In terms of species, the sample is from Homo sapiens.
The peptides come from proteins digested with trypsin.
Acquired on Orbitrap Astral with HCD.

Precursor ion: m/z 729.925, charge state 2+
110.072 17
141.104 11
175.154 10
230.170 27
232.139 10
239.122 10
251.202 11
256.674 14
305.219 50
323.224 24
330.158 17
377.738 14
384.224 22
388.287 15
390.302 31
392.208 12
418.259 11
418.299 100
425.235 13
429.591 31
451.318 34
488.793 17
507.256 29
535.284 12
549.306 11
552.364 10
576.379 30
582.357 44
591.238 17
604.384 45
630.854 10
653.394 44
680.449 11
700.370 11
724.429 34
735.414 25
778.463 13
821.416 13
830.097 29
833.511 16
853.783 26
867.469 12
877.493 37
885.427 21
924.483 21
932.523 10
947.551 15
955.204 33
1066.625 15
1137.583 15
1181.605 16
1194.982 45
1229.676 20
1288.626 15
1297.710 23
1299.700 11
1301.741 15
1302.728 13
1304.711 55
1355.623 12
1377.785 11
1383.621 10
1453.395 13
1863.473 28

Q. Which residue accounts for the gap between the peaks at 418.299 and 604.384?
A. A residue mass of 186.079, that of tryptophan (W), matches the observed gap of 186.085.

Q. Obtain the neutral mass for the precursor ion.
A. 1457.835 Da, found by subtracting 1.00728 from the m/z and multiplying the difference by 2.

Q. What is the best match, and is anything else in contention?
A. [TMTpro]-LWMAAMK[TMTpro]
Match confidence: 0.99

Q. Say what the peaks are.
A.
390.30  a1
418.30  b1
451.32  y1
576.38  a2
582.36  y2
604.38  b2
653.39  y3
724.43  y4
735.41  b3
877.49  b5

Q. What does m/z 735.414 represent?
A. The ion b3 accounts for m/z 735.414: the first 3 residues (LWM), charge 1+.

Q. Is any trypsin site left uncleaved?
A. No missed sites.

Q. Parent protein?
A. Glutathione S-transferase omega-1 (GSTO1, P78417), residues 201 to 207.

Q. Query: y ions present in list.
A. y1, y2, y3 and y4.